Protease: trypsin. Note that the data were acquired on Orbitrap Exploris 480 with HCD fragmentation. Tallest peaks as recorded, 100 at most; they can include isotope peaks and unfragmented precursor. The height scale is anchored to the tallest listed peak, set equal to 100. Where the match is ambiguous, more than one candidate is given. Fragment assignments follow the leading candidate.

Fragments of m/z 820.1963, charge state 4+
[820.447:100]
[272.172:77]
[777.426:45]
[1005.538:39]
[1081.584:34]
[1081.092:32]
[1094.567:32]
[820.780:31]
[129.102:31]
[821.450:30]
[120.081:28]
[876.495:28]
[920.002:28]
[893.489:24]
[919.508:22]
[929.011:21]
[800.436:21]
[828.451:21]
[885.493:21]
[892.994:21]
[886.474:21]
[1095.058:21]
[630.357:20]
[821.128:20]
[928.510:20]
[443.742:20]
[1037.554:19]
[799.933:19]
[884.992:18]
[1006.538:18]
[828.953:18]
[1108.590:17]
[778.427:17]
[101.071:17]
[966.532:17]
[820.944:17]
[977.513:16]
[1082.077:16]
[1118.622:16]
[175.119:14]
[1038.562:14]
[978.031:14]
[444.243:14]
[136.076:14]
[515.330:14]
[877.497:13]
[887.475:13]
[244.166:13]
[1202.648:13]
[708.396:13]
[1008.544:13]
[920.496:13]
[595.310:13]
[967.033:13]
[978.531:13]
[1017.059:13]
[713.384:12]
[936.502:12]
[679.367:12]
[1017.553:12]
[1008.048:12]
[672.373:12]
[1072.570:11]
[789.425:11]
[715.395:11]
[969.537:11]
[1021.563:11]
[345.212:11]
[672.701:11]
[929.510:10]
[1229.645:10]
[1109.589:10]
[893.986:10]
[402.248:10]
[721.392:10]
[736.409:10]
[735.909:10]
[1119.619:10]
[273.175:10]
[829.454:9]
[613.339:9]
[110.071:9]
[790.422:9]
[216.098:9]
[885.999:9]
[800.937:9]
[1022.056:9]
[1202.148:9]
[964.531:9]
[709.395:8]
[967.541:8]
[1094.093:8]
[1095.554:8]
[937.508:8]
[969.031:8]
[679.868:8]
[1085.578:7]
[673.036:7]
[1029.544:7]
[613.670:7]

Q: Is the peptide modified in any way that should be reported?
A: None.

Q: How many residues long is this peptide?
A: 30 residues.

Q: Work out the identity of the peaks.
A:
mz,ion
101.07,imm. Q
129.10,y1-H2O
136.08,imm. Y
244.17,y2
345.21,y3
595.31,y5
679.37,b12++
679.87,b12++ iso1
708.40,y6
709.40,y6 iso1
735.91,b13++
736.41,b13++ iso1
799.93,b14++
800.44,b14++ iso1
800.94,b14++ iso2
828.45,b15++
828.95,b15++ iso1
829.45,b15++ iso2
884.99,b16++
885.49,b16++ iso1
886.00,b16++ iso2
919.51,b17-H2O++
920.00,b17-NH3++
920.50,b17-NH3++ iso1
928.51,b17++
929.01,b17++ iso1
929.51,b17++ iso2
936.50,y8
937.51,y8 iso1
969.03,b18-H2O++
969.54,b18-NH3++
978.03,b18++
978.53,b18++ iso1
1021.56,b19++
1022.06,b19++ iso1
1037.55,y9
1038.56,y9 iso1
1085.58,b20++
1108.59,y10
1109.59,y10 iso1

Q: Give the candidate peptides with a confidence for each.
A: ISAKKMRDVAQEIQGLSVSQATDILSYTPK (prob. 99%)